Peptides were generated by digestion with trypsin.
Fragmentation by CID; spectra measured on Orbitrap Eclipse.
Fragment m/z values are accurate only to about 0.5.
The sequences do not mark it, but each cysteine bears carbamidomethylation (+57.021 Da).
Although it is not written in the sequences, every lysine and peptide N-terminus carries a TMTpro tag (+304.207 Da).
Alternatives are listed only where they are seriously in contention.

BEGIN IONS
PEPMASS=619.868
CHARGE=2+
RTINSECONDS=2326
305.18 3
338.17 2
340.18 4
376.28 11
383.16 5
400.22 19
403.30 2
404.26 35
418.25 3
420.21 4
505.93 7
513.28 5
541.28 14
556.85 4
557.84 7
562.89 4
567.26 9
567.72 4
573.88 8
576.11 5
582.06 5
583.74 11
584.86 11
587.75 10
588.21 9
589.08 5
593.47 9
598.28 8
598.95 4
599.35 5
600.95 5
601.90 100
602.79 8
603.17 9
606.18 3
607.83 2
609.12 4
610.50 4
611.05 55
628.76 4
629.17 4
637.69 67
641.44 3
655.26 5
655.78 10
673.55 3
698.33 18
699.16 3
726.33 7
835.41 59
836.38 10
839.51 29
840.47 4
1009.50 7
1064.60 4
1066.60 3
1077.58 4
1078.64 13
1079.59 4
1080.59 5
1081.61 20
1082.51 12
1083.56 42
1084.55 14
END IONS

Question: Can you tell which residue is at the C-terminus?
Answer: Arginine, R.

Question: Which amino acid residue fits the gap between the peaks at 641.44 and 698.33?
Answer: The two peaks differ by 56.89; this matches glycine (G), residue mass 57.02.

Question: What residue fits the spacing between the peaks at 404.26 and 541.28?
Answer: The step is 137.02; histidine (H) has residue mass 137.06 and matches it.

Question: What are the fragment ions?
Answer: 376.28 is a1 | 383.16 is y4-NH3 | 400.22 is y4 | 404.26 is b1 | 418.25 is y9²⁺ | 541.28 is b2 | 567.26 is y6-NH3 | 598.28 is b3 | 611.05 is precursor-H2O²⁺ | 641.44 is y7 | 698.33 is y8 | 699.16 is y8 M+1 | 726.33 is b5 | 835.41 is y9 | 836.38 is y9 M+1 | 839.51 is b6 | 840.47 is b6 M+1 | 1064.60 is b9

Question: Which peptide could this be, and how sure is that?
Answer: VHGGAIPAGR
P(correct): 99%

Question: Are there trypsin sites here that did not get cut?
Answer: Missed cleavages: none.

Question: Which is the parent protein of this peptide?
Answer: Lactose phosphotransferase system repressor (KY5_3406c, A0A291QAE9), residues 52 to 61 (other genes whose proteins hold it: 1).

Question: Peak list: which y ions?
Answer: y4, y7, y8 and y9.

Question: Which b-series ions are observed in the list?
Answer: b1, b2, b3, b5, b6 and b9.